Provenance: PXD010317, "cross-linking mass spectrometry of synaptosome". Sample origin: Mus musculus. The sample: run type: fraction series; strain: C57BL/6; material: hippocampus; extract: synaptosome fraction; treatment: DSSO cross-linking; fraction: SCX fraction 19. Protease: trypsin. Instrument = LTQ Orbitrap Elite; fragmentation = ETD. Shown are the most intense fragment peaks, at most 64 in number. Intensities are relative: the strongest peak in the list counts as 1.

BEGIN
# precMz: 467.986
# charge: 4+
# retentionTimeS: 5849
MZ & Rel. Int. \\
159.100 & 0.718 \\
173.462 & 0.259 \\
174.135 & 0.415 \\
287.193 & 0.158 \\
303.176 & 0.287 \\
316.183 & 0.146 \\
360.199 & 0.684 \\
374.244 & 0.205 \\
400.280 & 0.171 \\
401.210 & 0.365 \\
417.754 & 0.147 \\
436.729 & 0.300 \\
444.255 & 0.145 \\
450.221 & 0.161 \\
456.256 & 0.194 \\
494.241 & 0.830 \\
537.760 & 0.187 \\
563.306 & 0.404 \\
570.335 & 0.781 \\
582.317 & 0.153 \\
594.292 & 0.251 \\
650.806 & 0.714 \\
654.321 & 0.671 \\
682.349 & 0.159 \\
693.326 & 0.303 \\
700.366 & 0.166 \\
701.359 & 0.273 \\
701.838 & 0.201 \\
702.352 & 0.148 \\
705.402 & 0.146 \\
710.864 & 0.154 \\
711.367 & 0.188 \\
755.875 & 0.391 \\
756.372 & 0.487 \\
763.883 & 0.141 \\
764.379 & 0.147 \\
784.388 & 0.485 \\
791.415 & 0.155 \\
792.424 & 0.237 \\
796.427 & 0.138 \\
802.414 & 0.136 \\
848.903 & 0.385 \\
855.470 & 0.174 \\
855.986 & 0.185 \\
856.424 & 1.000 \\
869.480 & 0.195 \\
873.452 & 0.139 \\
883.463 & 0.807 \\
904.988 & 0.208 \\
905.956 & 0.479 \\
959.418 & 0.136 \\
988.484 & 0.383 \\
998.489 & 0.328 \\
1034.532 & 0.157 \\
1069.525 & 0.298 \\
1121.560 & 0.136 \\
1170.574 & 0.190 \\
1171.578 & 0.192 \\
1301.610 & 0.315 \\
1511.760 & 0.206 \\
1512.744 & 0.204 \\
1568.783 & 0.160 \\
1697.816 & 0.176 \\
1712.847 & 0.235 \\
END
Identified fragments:
* 159.100 = z1
* 450.221 = z4
* 563.306 = z5
* 700.366 = z6
* 401.210 = z7(2+)
* 436.729 = z8(2+)
* 494.241 = z9(2+)
* 537.760 = z10(2+)
* 650.806 = z12(2+)
* 755.875 = z14(2+)
* 848.903 = z16(2+)
* 174.135 = c1
* 303.176 = c2
* 360.199 = c3
* 570.335 = c5
* 796.427 = c7
* 883.463 = c8
* 998.489 = c9
* 1069.525 = c10
* 1170.574 = c11
* 654.321 = c12(2+)
* 710.864 = c13(2+)
* 856.424 = c16(2+)
* 873.452 = z8+H
* 988.484 = z9+H
* 1301.610 = z12+H
* 1697.816 = z16+H
* 711.367 = c13(2+)+i
* 756.372 = z14(2+)+i
* 1171.578 = c11+i
Call: REGLPEPSDATHLFSGR, very strong
Elemental formula: C80H125N25O27
Monoisotopic mass: 1867.9177 Da
Bonds covered: 12 of 16
Protein match: Disintegrin and metalloproteinase domain-containing protein 11 (Adam11, Q9R1V4)
Precursor neutral mass: 1867.915 Da
Residues whose order the peaks leave open: L4-P5, E6-P7, F14-G16